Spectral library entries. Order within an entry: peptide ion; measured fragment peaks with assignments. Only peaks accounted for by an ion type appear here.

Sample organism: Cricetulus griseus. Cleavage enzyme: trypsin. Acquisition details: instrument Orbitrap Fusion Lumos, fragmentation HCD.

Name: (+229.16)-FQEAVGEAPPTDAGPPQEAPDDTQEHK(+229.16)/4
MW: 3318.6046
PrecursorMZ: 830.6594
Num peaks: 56
155.0815 5 int(GP)
187.0714 13 int(GE)
226.1187 13 int(PQ)
230.1703 27 whole tag
257.1711 12 y2 2+
258.1086 7 int(QE)
296.1608 7 int(PPT)
314.1349 10 int(PTD)
323.1718 9 int(PPQ)
328.1144 9 int(PDD)
355.1620 9 int(PQE)
376.2765 38 y1
377.2395 12 b1
411.1876 34 int(PPTD)
426.1985 7 int(PQEA)
436.2454 9 y5 2+
452.2139 13 int(PPQE)
482.2252 12 int(PPTDA)
493.7599 7 y6 2+
505.2984 16 b2
513.3356 46 y2
523.2521 11 int(PPQEA)
539.2468 23 int(PPTDAG)
574.2838 10 y13 3+
590.7940 6 y8-H2O 2+
599.7994 26 y8 2+
606.3458 9 a3
624.3671 7 y3-H2O
634.3405 49 b3
635.3165 7 y9 2+
642.3779 23 y3
677.3827 9 a4
705.3774 83 b4
753.4106 5 y4-NH3
753.6962 7 y19 3+
755.3563 6 y11-NH3 2+
770.4366 9 y4
776.4510 9 a5
804.4463 56 b5
812.3953 11 y12 2+
860.9216 27 y13 2+
861.4684 42 b6
871.4843 21 y5
889.4325 5 y14 2+
962.5154 25 a7
986.5113 14 y6
990.5103 100 b7
1033.5533 10 a8
1061.5476 72 b8
1101.5387 8 y7
1130.0415 5 y19 2+
1180.5803 5 y8-H2O
1198.5913 68 y8
1269.6283 18 y9
1398.6707 9 y10
1623.7826 12 y12
Assignment confidence: confident

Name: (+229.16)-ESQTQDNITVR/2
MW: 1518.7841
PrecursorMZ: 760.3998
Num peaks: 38
158.0926 8 y1-NH3
173.1287 9 int(TV-CO)
175.1192 57 y1
201.1236 7 int(TV)
230.1705 69 whole tag
257.1611 8 y2-NH3
274.1878 10 y2
331.2186 28 a1
358.2095 10 y3-NH3
359.2137 36 b1
375.2360 9 y3
418.2504 6 a2
446.2450 19 b2
488.3199 7 y4
546.3093 13 a3
574.3040 35 b3
585.3362 12 y5-NH3
602.3627 100 y5
647.3571 5 a4
657.3414 6 b4-H2O
675.3514 26 b4
717.3892 9 y6
751.3946 14 p-H2O 2+
751.8865 10 p-NH3 2+
803.4100 20 b5
845.4482 10 y7
901.4106 6 b6-NH3
918.4370 66 b6
946.4956 18 y8
1004.4847 7 a7
1015.4532 7 b7-NH3
1032.4796 58 b7
1074.5537 8 y9
1117.5646 13 a8
1145.5637 13 b8
1161.5858 47 y10
1228.6005 10 b9-H2O
1246.6096 11 b9
Assignment confidence: confident

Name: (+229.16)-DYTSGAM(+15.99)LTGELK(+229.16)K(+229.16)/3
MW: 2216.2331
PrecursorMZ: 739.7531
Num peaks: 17
136.0757 9 imm Y
230.1703 100 whole tag
317.2029 6 a1
345.1980 21 b1
376.2768 45 y1
423.8129 7 y3 2+
480.2663 9 a2
508.2620 8 b2
516.8464 10 y5 2+
609.3093 7 b3
718.4210 8 p-CH4SO 3+
733.5355 6 y2
753.3634 10 b5
824.4017 16 b6
907.4388 10 b7-CH4SO
1032.6855 10 y5
1133.7354 6 y6
Assignment confidence: confident

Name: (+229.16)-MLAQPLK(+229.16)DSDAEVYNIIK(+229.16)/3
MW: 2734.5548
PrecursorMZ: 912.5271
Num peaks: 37
136.0757 6 imm Y
230.1703 100 whole tag
278.1138 6 int(YN)
333.2164 16 a1
361.2114 39 b1
376.2764 52 y1
446.2999 7 a2
474.2949 32 b2
489.3605 29 y2
517.3383 5 a3
545.3326 36 b3
568.4026 4 int(PLK(+229.16))
602.4443 11 y3
620.8965 4 b7 2+
645.3961 11 a4
673.3906 38 b4
678.4101 13 b8 2+
678.9113 13 b8 2+ 13C
683.4293 7 int(PLK(+229.16)D)
716.4872 14 y4
779.4393 19 b10 2+
779.9410 30 b10 2+ 13C
814.9579 5 b11 2+
815.4602 7 b11 2+ 13C
879.4794 16 b12 2+
879.5503 14 y5
879.9808 31 b12 2+ 13C
883.5269 5 b6
885.4883 10 int(PLK(+229.16)DSD)
929.0132 5 b13 2+
978.6184 6 y6
1032.0931 5 y14 2+
1032.5945 11 y14 2+ 13C
1067.5641 4 b15 2+
1178.6978 9 y8
1380.7561 4 y10
1381.7588 5 y10 13C
Assignment confidence: confident

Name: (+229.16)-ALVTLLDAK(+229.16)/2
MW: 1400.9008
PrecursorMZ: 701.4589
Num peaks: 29
215.1392 3 int(TL)
230.1705 91 whole tag
273.2128 24 a1
296.1974 4 int(LVT-H2O)
301.2079 62 b1
314.2079 3 int(LVT)
376.2768 34 y1
386.2974 19 a2
414.2918 77 b2
447.3133 100 y2
485.3661 11 a3
513.3613 53 b3
562.3412 28 y3
586.4136 4 a4
596.3979 12 b4-H2O
614.4084 50 b4
675.4249 31 y4
692.4537 6 p-H2O 2+
699.4979 6 a5
709.4821 13 b5-H2O
727.4927 34 b5
788.5092 19 y5
840.5771 17 b6
871.5468 3 y6-H2O
889.5571 43 y6
955.6041 50 b7
988.6255 24 y7
1026.6405 8 b8
1101.7092 17 y8
Assignment confidence: confident

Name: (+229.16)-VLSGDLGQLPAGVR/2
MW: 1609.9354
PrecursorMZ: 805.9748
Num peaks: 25
158.0925 3 y1-NH3
169.0972 4 int(PA)
175.1190 15 y1
226.1188 7 int(PAG)
230.1703 100 whole tag
301.2440 29 a1
325.1875 7 int(PAGV)
329.2392 35 b1
442.3227 13 b2
482.2728 15 y5-NH3
499.2997 14 y5
529.3555 6 b3
586.3766 3 b4
612.3834 4 y6
701.4037 33 b5
797.4617 10 y8
814.4879 7 b6
871.5092 12 b7
910.5474 51 y9
971.5728 8 a8
999.5679 26 b8
1082.5956 10 y11
1112.6521 8 b9
1169.6273 25 y12
1282.7122 38 y13
Assignment confidence: confident